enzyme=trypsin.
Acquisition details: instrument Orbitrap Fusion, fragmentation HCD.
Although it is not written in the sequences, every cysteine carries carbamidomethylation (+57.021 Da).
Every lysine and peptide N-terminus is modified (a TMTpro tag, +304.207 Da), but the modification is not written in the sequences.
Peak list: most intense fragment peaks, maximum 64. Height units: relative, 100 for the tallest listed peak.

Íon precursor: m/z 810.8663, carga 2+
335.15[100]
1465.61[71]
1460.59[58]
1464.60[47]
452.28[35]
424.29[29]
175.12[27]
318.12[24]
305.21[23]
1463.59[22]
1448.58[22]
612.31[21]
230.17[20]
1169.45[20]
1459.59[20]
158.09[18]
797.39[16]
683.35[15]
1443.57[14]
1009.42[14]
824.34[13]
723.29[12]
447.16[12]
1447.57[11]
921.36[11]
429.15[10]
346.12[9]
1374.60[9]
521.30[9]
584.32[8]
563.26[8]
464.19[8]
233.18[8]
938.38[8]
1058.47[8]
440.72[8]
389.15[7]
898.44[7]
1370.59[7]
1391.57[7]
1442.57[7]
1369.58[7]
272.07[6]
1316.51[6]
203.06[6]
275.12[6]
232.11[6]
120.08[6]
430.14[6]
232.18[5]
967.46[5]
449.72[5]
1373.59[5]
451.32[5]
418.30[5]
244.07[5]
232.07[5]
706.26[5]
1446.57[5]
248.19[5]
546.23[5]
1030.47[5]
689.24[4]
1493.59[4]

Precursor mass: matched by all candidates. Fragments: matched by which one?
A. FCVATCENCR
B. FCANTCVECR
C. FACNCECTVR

The answer is B. Count the b and y ions that match: 6 for A, 15 for B and 7 for C.

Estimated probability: 99%
What each peak is: 120.08 -> immonium F, 158.09 -> y1-NH3, 175.12 -> y1, 232.07 -> internal CA, 305.21 -> intact tag, 318.12 -> y2-NH3, 335.15 -> y2, 346.12 -> internal CAN, 389.15 -> internal CVE, 424.29 -> a1, 447.16 -> y3-NH3, 452.28 -> b1, 464.19 -> y3, 546.23 -> y4-NH3, 563.26 -> y4, 584.32 -> a2, 612.31 -> b2, 683.35 -> b3, 706.26 -> y5-NH3, 723.29 -> y5, 797.39 -> b4, 824.34 -> y6, 898.44 -> b5, 921.36 -> y7-NH3, 938.38 -> y7, 1009.42 -> y8, 1030.47 -> a6, 1058.47 -> b6, 1169.45 -> y9